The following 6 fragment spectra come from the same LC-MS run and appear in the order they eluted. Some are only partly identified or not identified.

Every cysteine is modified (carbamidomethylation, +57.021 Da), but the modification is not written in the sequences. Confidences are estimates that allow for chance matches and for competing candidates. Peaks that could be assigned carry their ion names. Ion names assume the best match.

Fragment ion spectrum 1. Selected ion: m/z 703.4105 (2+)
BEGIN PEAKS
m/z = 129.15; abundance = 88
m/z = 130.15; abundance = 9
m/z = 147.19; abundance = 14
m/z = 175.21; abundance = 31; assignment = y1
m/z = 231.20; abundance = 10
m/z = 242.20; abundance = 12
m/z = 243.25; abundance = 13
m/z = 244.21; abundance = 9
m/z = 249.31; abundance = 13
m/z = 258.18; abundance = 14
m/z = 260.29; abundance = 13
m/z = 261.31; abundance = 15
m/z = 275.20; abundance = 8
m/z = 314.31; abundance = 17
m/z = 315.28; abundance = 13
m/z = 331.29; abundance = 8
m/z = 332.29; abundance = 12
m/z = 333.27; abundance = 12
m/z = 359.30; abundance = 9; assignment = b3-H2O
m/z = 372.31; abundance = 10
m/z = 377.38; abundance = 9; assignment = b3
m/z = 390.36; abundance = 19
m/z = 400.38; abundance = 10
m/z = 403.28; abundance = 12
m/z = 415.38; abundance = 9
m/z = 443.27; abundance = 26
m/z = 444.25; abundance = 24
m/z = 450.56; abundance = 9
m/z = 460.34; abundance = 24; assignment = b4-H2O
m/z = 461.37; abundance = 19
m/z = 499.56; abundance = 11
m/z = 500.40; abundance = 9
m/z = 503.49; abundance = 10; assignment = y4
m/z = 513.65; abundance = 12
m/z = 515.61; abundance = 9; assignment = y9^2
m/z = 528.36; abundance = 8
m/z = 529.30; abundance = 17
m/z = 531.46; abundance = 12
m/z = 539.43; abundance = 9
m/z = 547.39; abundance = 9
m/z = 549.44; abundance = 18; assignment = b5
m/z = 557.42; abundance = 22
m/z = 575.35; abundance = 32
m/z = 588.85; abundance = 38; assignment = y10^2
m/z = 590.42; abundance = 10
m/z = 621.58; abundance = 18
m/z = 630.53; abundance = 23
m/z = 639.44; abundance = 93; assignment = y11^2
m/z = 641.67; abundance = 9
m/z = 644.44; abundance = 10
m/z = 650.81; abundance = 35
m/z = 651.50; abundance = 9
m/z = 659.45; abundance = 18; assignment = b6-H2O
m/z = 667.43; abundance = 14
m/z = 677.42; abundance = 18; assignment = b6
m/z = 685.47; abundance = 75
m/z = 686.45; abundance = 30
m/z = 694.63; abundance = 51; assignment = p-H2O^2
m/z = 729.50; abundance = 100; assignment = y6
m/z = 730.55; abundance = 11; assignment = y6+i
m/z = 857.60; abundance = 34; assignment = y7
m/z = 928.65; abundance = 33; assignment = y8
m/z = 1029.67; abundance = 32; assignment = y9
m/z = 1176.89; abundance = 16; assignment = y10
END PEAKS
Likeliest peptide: KTFTAKPETVKR (high, 99%)
Calculated mass: 1404.8089 Da | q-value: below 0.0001 | Measured neutral mass: 1404.806 Da | Residues whose order the peaks leave open: P7-E8, T9-K11

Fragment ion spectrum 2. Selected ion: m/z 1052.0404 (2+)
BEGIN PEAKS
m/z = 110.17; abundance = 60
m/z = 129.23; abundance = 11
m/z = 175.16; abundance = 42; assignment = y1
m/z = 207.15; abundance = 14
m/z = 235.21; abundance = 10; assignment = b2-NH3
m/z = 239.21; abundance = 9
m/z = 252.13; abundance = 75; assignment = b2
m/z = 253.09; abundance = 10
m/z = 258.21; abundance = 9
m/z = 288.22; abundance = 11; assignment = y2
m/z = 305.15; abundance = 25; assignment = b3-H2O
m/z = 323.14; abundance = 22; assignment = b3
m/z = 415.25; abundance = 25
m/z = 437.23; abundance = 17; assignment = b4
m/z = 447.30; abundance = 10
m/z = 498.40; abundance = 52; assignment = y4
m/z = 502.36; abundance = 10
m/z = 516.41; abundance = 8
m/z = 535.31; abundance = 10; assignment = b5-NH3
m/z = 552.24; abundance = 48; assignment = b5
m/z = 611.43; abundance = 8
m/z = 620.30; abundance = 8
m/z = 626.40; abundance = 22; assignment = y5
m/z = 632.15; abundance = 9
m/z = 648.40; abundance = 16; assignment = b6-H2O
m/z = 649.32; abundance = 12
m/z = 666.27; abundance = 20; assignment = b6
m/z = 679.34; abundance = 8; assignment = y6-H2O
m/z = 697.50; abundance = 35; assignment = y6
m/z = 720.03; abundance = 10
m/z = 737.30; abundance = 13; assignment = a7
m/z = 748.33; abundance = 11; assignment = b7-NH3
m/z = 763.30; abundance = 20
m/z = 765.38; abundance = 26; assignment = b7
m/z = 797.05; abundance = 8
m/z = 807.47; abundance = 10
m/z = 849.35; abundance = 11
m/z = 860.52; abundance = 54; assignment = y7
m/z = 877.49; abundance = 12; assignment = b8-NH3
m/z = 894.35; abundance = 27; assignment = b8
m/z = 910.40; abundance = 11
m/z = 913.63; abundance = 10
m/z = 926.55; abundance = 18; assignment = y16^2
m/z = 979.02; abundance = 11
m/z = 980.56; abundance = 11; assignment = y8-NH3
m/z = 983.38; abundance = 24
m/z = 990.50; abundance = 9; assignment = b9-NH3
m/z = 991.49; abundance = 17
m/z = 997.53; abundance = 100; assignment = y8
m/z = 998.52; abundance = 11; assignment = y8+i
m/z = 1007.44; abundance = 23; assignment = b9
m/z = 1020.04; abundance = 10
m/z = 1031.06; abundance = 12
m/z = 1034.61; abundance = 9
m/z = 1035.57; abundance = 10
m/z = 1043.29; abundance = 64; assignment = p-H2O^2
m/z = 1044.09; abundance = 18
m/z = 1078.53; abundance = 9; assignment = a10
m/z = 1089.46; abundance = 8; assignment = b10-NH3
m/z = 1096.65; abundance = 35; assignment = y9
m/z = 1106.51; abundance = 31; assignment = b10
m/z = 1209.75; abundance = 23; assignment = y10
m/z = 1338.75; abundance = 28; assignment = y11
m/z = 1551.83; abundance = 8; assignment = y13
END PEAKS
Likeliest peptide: HNANDNVELVHYAQPLLR (high, 99%)
Calculated mass: 2102.0657 Da | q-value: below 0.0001 | Measured neutral mass: 2102.066 Da | Residues whose order the peaks leave open: H1-N2, P15-L16

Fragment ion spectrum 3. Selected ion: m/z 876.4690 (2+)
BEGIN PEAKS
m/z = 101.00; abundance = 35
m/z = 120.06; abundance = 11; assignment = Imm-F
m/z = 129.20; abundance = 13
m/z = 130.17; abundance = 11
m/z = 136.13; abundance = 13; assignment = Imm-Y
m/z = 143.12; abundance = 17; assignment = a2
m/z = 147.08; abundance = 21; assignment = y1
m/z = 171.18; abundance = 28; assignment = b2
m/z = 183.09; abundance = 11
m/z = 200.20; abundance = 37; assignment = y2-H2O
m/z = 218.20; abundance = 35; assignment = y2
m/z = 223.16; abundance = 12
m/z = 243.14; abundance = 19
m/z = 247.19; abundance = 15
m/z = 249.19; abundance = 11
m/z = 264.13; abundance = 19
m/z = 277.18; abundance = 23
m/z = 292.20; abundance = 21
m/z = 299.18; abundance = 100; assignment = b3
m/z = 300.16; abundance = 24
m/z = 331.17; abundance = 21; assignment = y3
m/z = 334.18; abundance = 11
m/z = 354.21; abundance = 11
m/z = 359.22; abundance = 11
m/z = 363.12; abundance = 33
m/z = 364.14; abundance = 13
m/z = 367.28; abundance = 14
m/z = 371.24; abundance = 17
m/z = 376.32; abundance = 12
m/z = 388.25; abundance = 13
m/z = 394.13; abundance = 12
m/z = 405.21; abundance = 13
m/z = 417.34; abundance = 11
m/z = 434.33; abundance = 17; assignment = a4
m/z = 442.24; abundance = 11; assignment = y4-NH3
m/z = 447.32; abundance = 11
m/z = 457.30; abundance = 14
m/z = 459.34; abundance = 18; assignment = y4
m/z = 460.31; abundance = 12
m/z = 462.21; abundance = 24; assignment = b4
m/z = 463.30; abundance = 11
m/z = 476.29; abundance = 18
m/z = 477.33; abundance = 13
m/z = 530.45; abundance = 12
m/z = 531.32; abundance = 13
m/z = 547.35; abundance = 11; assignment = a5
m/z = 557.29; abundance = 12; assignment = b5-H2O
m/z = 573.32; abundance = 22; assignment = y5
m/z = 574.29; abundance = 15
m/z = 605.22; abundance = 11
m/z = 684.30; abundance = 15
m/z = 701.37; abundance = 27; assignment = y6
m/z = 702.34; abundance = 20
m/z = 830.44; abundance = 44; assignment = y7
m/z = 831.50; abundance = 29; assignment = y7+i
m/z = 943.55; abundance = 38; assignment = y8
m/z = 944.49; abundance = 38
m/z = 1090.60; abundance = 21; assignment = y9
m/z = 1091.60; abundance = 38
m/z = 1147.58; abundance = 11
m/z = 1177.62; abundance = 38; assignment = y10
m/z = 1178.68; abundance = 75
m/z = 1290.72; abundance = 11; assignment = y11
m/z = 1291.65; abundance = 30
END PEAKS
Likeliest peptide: VAQYLSFLEQNQIAK (high, 99%)
Calculated mass: 1750.9254 Da | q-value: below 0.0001 | Measured neutral mass: 1750.923 Da | Residues whose order the peaks leave open: V1-A2

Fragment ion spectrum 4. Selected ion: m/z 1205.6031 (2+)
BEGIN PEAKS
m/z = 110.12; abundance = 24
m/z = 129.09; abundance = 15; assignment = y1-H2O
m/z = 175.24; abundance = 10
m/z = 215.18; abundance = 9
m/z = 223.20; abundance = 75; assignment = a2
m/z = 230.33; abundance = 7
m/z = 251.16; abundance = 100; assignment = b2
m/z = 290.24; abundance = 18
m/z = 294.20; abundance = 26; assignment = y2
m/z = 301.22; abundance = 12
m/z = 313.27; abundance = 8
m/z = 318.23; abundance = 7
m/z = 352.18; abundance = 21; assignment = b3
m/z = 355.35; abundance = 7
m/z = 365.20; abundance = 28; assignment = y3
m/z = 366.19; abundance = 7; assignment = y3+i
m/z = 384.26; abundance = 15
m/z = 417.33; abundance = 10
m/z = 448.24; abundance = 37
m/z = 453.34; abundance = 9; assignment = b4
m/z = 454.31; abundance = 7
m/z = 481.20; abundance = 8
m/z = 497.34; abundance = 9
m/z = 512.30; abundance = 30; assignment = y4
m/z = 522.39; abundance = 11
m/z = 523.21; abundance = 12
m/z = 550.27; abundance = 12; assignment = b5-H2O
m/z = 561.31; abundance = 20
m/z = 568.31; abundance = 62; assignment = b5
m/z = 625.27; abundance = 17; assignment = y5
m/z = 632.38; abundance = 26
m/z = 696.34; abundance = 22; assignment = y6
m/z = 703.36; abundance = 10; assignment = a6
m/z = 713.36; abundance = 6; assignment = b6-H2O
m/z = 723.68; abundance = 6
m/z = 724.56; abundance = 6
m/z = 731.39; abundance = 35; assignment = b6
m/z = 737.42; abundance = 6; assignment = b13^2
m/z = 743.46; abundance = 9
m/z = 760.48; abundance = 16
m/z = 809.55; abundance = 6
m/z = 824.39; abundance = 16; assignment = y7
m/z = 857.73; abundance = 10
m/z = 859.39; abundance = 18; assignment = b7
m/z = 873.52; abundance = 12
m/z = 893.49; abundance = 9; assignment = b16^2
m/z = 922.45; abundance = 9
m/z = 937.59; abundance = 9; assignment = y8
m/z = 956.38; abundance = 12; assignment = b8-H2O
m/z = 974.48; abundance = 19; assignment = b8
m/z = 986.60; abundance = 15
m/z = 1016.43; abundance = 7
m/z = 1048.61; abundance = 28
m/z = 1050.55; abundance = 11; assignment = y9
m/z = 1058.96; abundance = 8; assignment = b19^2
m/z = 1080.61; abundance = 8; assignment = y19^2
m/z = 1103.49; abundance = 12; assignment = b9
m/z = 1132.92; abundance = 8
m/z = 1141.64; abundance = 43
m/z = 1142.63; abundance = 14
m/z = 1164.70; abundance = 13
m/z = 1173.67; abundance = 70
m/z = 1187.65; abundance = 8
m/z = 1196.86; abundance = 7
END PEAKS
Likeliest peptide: HITTDYKDETGVLLQALM[Oxidation]AM[Oxidation]K (high, 99%)
Calculated mass: 2409.1920 Da | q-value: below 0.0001 | Measured neutral mass: 2409.192 Da | Residues whose order the peaks leave open: H1-I2, T10-V12, M20-K21

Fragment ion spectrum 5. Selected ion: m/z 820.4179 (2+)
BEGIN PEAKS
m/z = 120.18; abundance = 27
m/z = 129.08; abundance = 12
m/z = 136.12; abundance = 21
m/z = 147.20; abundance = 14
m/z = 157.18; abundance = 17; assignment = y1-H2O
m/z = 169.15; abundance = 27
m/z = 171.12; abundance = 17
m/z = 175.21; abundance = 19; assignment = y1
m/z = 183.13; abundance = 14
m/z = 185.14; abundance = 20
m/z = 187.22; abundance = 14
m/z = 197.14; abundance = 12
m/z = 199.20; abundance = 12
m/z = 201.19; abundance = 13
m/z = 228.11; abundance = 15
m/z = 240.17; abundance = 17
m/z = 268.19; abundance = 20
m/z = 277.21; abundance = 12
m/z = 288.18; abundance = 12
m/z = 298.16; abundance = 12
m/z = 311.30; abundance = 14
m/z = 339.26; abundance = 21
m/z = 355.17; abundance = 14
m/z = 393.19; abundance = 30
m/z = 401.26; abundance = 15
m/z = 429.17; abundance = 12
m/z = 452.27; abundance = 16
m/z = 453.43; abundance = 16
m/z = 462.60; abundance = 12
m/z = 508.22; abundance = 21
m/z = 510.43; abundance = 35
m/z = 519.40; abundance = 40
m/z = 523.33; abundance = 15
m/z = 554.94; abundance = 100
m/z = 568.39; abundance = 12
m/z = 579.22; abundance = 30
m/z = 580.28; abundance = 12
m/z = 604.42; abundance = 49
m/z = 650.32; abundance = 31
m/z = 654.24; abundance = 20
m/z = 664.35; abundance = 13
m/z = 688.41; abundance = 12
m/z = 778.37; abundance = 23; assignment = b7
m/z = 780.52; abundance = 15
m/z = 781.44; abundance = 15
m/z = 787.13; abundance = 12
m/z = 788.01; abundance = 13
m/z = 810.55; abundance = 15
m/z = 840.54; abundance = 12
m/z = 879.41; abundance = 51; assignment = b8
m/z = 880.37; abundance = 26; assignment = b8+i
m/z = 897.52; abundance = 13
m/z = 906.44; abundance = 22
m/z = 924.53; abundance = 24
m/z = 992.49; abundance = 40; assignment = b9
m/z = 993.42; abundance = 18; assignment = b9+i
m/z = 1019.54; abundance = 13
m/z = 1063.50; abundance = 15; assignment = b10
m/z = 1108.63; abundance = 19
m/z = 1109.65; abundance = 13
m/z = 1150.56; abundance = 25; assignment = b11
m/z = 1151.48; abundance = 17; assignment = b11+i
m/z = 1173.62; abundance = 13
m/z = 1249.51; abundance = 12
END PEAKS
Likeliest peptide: MKTTQTSTIASIDSR (low, 55%) / LALPGAAEDNMPAEIK (very low, 5%)
Measured neutral mass: 1638.821 Da

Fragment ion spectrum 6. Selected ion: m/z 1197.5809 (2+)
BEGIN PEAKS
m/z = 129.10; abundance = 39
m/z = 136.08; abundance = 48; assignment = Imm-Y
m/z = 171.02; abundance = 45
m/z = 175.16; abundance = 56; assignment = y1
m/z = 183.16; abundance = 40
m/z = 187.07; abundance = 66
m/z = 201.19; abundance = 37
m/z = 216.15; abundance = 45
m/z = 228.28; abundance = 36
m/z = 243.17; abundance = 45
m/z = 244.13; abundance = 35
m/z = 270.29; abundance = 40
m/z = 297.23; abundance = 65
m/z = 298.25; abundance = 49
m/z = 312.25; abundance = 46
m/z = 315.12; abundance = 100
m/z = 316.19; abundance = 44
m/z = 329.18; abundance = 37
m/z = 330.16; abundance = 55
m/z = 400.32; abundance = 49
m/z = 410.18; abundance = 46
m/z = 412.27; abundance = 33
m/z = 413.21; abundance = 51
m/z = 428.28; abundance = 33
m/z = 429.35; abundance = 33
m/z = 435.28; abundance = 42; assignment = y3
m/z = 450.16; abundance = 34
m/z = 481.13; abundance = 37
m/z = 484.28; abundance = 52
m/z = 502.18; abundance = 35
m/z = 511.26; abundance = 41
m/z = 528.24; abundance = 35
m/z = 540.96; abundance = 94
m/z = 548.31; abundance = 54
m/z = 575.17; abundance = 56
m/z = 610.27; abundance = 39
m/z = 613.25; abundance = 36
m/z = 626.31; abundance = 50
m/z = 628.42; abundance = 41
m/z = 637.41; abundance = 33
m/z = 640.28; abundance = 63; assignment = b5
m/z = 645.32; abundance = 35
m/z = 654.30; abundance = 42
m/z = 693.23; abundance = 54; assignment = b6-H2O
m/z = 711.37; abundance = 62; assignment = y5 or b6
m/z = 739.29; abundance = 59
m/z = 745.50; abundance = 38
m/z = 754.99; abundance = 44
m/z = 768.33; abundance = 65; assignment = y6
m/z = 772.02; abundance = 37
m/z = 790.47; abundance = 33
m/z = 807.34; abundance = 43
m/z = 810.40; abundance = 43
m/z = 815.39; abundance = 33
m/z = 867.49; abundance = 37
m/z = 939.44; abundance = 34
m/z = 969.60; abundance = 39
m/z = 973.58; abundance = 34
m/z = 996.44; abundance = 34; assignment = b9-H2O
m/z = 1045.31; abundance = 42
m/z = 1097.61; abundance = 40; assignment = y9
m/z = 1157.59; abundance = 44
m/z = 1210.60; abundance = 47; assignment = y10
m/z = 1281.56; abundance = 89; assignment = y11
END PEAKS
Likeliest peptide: TEYM[Oxidation]VASESVALDTLGFEFLR (fairly high, 90%)
Calculated mass: 2393.1461 Da | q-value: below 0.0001 | Measured neutral mass: 2393.147 Da | Residues whose order the peaks leave open: T1-V5, A6-V10, D13-L15, G16-E18, F19-L20

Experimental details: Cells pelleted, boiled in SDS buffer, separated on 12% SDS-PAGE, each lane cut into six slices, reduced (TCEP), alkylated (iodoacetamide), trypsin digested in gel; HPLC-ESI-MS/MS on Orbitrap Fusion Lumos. Sample conditions: organism: Salmonella enterica serovar Typhimurium; material: cells; medium: M9CA medium with glucose. The protease here was trypsin. Note that the instrument was Orbitrap Fusion Lumos. Fragment m/z values are accurate only to about 0.5.